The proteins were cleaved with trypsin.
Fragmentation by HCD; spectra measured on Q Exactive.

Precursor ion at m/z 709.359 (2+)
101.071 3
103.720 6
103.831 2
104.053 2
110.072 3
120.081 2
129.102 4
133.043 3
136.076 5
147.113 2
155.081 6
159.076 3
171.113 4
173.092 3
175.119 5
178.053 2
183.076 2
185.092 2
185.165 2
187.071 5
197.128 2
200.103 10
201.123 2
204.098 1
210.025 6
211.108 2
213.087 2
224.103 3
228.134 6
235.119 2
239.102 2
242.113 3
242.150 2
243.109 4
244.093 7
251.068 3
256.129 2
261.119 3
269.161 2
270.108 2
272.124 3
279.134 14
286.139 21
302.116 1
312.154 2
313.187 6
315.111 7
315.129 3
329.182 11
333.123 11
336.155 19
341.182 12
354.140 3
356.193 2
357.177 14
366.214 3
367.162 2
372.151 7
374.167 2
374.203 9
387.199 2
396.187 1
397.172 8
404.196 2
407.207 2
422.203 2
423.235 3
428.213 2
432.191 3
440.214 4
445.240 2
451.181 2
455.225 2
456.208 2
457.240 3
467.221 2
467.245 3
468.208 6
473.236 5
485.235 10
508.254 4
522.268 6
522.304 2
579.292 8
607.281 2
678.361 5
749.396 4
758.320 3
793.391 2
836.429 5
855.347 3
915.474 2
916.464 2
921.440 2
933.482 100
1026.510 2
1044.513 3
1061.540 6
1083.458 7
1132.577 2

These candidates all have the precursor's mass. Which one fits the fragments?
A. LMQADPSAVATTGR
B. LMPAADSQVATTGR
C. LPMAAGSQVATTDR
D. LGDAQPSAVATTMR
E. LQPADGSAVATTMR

It's D: LGDAQPSAVATTMR.

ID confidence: 99%
Assignments: immonium Q at 101.071, immonium M at 104.053, internal AT-18 at 155.081, internal SA at 159.076, b2 at 171.113, internal AT at 173.092, y1 at 175.119, internal PS at 185.092, internal DA at 187.071, internal AQ at 200.103, internal AVA at 242.150, internal GDA at 244.093, internal PSA at 256.129, b3 at 286.139, internal DAQ at 315.129, a4 at 329.182, b4 at 357.177, internal GDAQ at 372.151, y3 at 407.207, a5 at 457.240, b5-18 at 467.221, y9(2+) at 467.245, b5-17 at 468.208, b5 at 485.235, y4 at 508.254, y10-18(2+) at 522.268, y5 at 579.292, y6 at 678.361, y7 at 749.396, y8 at 836.429, y9-18 at 915.474, y9-17 at 916.464, y9 at 933.482, y10-17 at 1044.513, y10 at 1061.540, y11 at 1132.577